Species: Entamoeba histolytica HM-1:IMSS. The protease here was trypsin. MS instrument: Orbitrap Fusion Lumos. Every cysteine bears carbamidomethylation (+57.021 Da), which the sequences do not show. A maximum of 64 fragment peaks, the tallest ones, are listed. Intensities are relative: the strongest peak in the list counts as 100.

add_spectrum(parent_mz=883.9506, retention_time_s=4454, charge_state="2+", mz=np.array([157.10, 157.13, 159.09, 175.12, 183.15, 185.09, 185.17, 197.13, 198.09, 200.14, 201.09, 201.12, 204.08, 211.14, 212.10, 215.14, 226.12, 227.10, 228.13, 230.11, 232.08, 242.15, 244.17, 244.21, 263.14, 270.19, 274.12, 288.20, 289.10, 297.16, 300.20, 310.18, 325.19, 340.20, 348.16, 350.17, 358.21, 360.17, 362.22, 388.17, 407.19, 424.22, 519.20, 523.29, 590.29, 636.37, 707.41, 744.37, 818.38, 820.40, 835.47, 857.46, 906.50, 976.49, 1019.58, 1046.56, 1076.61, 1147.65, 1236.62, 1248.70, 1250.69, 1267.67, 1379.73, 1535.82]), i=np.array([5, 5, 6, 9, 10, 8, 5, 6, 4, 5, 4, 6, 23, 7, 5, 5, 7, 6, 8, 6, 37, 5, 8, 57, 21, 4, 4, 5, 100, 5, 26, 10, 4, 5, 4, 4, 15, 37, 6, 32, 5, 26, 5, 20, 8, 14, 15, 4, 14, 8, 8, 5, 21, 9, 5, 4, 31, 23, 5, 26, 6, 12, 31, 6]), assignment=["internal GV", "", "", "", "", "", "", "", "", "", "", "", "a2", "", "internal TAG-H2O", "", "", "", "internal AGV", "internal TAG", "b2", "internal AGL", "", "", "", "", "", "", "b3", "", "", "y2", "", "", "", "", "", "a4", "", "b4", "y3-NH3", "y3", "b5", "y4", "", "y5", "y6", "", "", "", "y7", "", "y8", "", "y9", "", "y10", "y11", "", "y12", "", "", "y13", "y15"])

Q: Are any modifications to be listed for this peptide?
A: Modifications to report: none.

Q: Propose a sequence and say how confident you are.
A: CAGVMTAGLAQALVNYK
Confidence in the match: 0.99

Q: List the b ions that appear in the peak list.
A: b2, b3, b4 and b5.

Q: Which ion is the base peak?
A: The signal at m/z 289.10 is annotated b3: the first 3 residues (CAG), charge 1+.

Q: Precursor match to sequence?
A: The mass error is +0.6 ppm, as the calculated m/z is 883.9500.

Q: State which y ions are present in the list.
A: y2, y3, y4, y5, y6, y7, y8, y9, y10, y11, y12, y13 and y15.